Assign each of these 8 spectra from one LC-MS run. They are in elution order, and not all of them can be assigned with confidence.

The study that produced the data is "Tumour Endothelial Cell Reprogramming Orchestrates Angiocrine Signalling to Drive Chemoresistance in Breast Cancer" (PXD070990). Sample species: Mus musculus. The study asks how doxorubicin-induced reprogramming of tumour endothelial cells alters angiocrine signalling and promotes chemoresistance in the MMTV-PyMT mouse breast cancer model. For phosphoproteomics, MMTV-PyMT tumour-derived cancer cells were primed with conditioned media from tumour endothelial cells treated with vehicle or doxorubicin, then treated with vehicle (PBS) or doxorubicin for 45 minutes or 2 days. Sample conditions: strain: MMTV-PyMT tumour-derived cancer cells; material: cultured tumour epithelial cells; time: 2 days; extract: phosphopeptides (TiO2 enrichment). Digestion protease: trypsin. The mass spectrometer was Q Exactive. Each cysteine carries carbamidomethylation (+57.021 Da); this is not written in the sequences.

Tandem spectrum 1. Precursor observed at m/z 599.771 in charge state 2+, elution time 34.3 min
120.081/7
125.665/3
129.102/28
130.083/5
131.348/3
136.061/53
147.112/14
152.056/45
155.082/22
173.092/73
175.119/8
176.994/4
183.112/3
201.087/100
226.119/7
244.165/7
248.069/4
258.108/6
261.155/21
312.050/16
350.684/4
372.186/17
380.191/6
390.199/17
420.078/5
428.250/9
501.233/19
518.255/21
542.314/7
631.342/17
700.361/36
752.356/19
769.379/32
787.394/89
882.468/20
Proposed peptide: AEISS(ph)IQENK (prob. 0.90); AEIS(ph)SIQENK (prob. 0.10)
Localization is not certain.
Interpreted peaks (top candidate):
mz,ion
201.087,b2
787.394,y7-H3PO4
173.092,a2
700.361,y6-H3PO4
129.102,y1-H2O
261.155,y2
518.255,y4
501.233,y4-NH3
372.186,y3-H2O
390.199,y3
631.342,y5
147.112,y1
258.108,QE internal
350.684,y6-H3PO4++

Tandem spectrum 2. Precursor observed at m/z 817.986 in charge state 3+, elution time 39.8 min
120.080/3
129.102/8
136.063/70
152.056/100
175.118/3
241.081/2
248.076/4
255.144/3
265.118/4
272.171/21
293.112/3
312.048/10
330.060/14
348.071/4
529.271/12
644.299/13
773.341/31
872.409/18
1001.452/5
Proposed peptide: YEKEFGDGS(ph)DENEVEDQEPR (prob. 0.90)
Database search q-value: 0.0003
Interpreted peaks:
mz,ion
773.341,y6
272.171,y2
872.409,y7
644.299,y5
529.271,y4
1001.452,y8
265.118,a2
175.118,y1
255.144,y2-NH3
120.080,Imm-F
293.112,b2

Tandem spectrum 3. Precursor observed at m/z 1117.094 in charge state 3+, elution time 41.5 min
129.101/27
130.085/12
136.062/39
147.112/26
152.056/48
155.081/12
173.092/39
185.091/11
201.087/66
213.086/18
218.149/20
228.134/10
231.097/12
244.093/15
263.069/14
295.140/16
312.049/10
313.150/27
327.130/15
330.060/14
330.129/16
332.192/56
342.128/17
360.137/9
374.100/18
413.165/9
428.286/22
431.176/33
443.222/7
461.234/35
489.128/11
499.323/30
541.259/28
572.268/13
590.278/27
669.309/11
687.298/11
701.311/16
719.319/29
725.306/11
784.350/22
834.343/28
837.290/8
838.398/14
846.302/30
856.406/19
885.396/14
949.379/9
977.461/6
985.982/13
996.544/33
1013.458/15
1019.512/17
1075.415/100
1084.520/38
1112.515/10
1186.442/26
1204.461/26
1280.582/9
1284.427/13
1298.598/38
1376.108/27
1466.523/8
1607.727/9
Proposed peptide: AEETPSQLDQDTQVQDM(ox)DEGS(ph)DDEEEGQK (prob. 0.99)
Interpreted peaks:
mz,ion
1075.415,y10-H3PO4
201.087,b2
332.192,y3
173.092,a2
461.234,y4
431.176,b4
719.319,y6
541.259,PSQLD internal
834.343,y7
590.278,y5
129.101,y1-H2O
313.150,PSQ internal
147.112,y1
1204.461,y11-H3PO4
856.406,b8
213.086,ET-H2O internal
342.128,EET-H2O internal
701.311,y6-H2O
330.129,b3
295.140,PSQ-H2O internal
244.093,DQ internal
263.069,DM(ox) internal
838.398,b8-H2O
1284.427,y11-H2O
572.268,y5-H2O
130.085,y1-NH3
231.097,ET internal
725.306,b7-H2O
185.091,PS internal
228.134,QV internal
360.137,EET internal
413.165,b4-H2O
949.379,y8
1466.523,y13-H3PO4
443.222,y4-H2O

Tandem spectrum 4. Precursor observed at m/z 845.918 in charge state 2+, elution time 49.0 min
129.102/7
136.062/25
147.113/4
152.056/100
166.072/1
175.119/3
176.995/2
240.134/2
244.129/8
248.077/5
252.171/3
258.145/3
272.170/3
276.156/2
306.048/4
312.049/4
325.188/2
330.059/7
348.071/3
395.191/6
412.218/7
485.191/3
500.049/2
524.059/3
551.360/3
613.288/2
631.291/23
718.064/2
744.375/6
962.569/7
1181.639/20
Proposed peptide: KDS(ph)VPQVLLPEEEK (prob. 0.90)
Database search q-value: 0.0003
Interpreted peaks:
mz,ion
631.291,y5
1181.639,y10
244.129,b2
129.102,y1-H2O
412.218,b4-H3PO4
962.569,b9-H3PO4
744.375,y6
147.113,y1
258.145,y2-H2O
325.188,VPQ internal
276.156,y2

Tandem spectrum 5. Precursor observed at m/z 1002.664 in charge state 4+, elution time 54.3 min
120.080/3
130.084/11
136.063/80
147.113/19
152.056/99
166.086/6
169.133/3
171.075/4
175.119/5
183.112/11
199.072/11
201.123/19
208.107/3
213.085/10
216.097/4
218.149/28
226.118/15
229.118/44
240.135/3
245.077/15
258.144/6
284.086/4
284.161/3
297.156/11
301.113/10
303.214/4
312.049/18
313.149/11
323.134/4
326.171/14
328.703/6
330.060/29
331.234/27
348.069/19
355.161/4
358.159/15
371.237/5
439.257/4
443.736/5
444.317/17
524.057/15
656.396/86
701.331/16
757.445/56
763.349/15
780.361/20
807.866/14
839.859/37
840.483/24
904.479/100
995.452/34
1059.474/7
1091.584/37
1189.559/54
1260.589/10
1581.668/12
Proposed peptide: IDEPNT(ph)PYHNM(ox)IGDDEDAYSDSEGNEVM(ox)TPDILAK (prob. 0.65); IDEPNTPYHNM(ox)IGDDEDAYSDS(ph)EGNEVM(ox)TPDILAK (prob. 0.05); IDEPNTPYHNM(ox)IGDDEDAYS(ph)DSEGNEVM(ox)TPDILAK (prob. 0.05)
Localization is not certain.
Interpreted peaks (top candidate):
mz,ion
904.479,y8
656.396,y6
757.445,y7
229.118,b2
218.149,y2
331.234,y3
840.483,y8-CH4SO
147.113,y1
201.123,a2
444.317,y4
358.159,b3
326.171,PDI internal
130.084,y1-NH3
301.113,EGN internal
328.703,y6++
443.736,y8-H2O++
439.257,PDIL internal

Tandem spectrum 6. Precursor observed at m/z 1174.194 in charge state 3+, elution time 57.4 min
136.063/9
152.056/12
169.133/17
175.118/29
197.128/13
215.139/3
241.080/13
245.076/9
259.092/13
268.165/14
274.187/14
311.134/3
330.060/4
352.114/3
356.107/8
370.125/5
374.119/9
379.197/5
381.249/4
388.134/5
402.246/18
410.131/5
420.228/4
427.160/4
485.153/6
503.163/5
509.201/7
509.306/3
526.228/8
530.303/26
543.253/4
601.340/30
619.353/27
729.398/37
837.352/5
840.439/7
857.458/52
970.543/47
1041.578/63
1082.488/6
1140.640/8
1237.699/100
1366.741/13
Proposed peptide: GNNSAVGS(ph)NADLTIEEDEEEEPVALQQAQQVR (prob. 0.75); GNNSAVGSNADLT(ph)IEEDEEEEPVALQQAQQVR (prob. 0.10); GNNS(ph)AVGSNADLTIEEDEEEEPVALQQAQQVR (prob. 0.05)
Localization is not certain.
Interpreted peaks (top candidate):
mz,ion
1237.699,y11
1041.578,y9
857.458,y7
970.543,y8
729.398,y6
601.340,y5
175.118,y1
619.353,y11++
530.303,y4
402.246,y3
169.133,PV-CO internal
268.165,PVA internal
274.187,y2
1366.741,y12
259.092,EE internal
197.128,PV internal
241.080,EE-H2O internal
374.119,EED internal
245.076,ED internal
1140.640,y10
526.228,b6-NH3
356.107,EED-H2O internal
1082.488,b12-H3PO4
388.134,EEE internal
503.163,EEDE internal
370.125,EEE-H2O internal
543.253,b6
427.160,b5-NH3
381.249,PVAL internal
215.139,LT internal
509.306,PVALQ internal

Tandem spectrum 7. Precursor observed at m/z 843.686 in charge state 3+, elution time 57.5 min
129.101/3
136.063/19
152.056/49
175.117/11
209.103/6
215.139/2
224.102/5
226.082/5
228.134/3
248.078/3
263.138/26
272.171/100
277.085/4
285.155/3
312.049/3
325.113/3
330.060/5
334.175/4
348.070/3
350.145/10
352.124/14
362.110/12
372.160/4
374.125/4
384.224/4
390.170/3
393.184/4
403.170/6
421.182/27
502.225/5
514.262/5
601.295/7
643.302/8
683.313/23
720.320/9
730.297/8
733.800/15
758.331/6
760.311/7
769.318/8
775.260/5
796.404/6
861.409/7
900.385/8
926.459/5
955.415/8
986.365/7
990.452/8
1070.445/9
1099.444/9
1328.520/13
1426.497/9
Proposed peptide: DRLEEDS(ph)QDEEIEM(ox)LVDDPR (prob. 0.99)
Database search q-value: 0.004
Interpreted peaks:
mz,ion
272.171,y2
1328.520,b11-H3PO4
175.117,y1
1426.497,b11
1070.445,b9-H3PO4
955.415,b8-H3PO4
643.302,b5
990.452,y8
601.295,y5
861.409,y7
758.331,b6
926.459,y8-CH4SO
514.262,b4
502.225,y4
372.160,IEM(ox)-H2O internal
390.170,IEM(ox) internal

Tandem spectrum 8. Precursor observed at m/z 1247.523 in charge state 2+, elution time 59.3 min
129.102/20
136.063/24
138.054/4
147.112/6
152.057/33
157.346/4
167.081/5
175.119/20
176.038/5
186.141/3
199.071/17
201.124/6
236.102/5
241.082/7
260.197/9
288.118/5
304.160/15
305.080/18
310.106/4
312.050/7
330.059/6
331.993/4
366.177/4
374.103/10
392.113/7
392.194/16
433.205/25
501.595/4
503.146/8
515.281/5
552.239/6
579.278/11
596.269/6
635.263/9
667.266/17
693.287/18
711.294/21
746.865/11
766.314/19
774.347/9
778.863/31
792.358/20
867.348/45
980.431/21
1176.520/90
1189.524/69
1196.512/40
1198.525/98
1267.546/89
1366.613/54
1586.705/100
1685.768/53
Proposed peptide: (pyro)-QTS(ph)KGEDVGYVASEITMSDEER (prob. 0.75); (pyro)-QT(ph)SKGEDVGYVASEITMSDEER (prob. 0.20)
Localization is not certain.
Interpreted peaks (top candidate):
mz,ion
1586.705,y14
1198.525,precursor-H3PO4++
1267.546,y11
1366.613,y12
1685.768,y15
867.348,y7
1196.512,y10
433.205,y3
711.294,b7-H3PO4
980.431,y8
175.119,y1
766.314,y6
693.287,b13++
304.160,y2
635.263,y5
596.269,b6-H3PO4
288.118,ASE internal